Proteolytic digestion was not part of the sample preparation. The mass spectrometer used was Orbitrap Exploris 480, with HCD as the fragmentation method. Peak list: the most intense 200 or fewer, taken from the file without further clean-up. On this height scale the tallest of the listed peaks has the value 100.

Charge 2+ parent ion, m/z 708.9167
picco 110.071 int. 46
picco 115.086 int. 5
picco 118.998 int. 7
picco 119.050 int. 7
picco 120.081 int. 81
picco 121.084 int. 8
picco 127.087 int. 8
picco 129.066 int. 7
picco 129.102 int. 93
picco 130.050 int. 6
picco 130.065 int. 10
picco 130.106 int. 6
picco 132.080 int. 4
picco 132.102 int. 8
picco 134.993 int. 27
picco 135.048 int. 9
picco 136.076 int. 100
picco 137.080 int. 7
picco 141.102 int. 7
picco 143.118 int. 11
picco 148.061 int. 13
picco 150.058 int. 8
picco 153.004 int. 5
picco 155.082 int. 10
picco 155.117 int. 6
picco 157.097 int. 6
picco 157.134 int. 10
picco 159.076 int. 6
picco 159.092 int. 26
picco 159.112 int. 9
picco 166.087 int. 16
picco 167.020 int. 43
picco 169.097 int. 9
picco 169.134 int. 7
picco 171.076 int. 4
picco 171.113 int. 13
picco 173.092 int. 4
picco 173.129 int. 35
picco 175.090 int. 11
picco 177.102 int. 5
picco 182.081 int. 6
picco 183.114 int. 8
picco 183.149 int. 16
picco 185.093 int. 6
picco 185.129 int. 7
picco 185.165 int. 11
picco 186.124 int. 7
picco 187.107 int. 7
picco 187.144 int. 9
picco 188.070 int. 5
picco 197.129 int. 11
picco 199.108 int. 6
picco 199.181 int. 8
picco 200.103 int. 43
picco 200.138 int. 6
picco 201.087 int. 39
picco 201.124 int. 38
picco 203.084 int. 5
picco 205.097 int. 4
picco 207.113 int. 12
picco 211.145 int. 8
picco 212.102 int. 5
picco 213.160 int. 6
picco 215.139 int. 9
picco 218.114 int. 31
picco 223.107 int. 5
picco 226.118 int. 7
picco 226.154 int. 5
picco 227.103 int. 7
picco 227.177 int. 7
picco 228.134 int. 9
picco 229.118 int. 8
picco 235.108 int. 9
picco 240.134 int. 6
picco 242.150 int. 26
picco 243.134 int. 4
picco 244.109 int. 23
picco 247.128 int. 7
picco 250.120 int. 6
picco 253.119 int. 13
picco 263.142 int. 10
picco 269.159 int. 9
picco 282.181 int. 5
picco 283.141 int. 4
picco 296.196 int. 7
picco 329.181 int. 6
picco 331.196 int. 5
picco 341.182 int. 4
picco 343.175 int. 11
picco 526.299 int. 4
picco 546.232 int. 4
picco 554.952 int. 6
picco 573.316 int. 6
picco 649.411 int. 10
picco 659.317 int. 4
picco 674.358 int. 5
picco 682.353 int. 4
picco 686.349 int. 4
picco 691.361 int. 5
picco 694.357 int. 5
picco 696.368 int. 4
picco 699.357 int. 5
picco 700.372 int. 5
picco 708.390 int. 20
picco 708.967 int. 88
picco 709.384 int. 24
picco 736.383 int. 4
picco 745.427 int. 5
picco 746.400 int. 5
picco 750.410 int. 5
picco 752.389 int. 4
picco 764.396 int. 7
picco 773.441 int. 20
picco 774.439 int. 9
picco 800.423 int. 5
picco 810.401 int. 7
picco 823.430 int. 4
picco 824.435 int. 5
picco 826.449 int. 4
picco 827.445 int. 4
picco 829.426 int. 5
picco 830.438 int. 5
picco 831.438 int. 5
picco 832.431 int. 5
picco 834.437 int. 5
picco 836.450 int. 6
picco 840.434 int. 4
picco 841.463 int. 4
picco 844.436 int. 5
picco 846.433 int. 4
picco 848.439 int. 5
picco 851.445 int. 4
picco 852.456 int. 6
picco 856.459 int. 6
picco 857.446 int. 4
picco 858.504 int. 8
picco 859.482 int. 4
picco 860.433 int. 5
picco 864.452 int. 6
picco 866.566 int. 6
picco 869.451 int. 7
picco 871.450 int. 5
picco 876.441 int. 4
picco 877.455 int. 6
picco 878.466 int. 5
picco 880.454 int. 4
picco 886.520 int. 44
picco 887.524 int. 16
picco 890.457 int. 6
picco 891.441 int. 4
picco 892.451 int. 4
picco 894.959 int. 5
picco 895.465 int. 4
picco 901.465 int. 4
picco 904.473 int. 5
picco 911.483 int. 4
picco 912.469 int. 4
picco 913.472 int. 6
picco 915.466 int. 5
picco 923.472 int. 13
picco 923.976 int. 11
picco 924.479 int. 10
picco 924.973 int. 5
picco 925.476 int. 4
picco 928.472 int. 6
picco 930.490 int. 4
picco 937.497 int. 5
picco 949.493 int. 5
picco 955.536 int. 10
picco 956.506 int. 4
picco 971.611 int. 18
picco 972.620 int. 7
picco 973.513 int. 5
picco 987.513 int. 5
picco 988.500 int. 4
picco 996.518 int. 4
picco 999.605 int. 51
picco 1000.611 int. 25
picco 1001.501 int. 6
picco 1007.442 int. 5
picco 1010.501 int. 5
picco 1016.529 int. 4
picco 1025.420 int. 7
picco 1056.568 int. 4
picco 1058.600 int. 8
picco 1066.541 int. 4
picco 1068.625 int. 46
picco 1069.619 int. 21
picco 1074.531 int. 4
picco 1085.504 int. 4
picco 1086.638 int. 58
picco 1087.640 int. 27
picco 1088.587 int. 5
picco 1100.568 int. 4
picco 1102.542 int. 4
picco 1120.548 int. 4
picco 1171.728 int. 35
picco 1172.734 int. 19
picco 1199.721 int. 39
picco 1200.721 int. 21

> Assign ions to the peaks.
218.114 y2 +QA, 331.196 y3 +L, 203.084 b2 +AM, 573.316 b5 +TLR, 773.441 b7 +TV, 886.520 b8 +L, 999.605 b9 +L, 1086.638 b10 +S, 1199.721 b11 +L, 200.103 y2-H2O, 201.087 y2-NH3, 1068.625 b10-H2O, 175.090 a2, 971.611 a9, 1171.728 a11, 329.181 int SLQ, 774.439 b7 iso1, 887.524 b8 iso1, 972.620 a9 iso1, 1000.611 b9 iso1, 1069.619 b10-H2O iso1, 1087.640 b10 iso1, 1172.734 a11 iso1, 1200.721 b11 iso1

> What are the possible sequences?
AMTLRTVLLSLQA
Match confidence: 99%

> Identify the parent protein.
Ubiquitin-conjugating enzyme E2 K (UBE2K, P61086, Homo sapiens), residues 103 to 115.

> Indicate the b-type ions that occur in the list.
b2, b5, b7, b8, b9, b10 and b11.

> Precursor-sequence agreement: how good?
Using the theoretical m/z of 708.9158, one obtains an error of +1.3 ppm.